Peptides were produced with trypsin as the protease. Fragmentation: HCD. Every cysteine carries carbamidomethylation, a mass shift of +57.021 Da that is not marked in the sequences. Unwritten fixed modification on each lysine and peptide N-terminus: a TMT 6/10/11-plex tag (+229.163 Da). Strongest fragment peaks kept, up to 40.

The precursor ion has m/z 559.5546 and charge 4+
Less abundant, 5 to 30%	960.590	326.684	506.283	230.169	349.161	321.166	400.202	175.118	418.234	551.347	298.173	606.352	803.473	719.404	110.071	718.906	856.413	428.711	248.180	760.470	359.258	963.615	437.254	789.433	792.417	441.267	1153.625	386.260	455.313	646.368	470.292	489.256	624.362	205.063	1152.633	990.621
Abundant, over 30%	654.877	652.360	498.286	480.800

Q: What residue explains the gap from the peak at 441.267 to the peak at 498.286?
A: Spacing 57.019 -> glycine (G), residue mass 57.021.

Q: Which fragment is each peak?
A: y_1 +R = 175.118 | y_4 +PPH = 506.283 | y_6 +PK = 960.590 | y_6++ = 480.800 | y_9++ +GGH = 606.352 | y_10++ +P = 654.877 | y_12++ +GA = 718.906 | y_13++ +M(+15.99) = 792.417 | b_3 +PGG = 441.267 | b_4 +G = 498.286 | b_6 +PG = 652.360 | b_8 +M(+15.99)G = 856.413 | y_4-NH3 = 489.256 | y_10-NH3++ = 646.368 | a_4 = 470.292 | a_6 = 624.362 | int. GM(+15.99) = 205.063 | int. PGGH = 349.161 | int. PK = 455.313 | int. PGGHPK = 803.473 | immonium H = 110.071 | intact tag = 230.169 | y_12++ isotope = 719.404

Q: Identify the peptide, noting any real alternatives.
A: PGGGPGM(+15.99)GAPGGHPKPPHR
Confidence: 99%

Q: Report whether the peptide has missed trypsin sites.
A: No missed cleavages.

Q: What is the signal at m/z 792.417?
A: The peak at m/z 792.417 comes from y_13++, that is, the last 13 residues (MGAPGGHPKPPHR), charge 2+.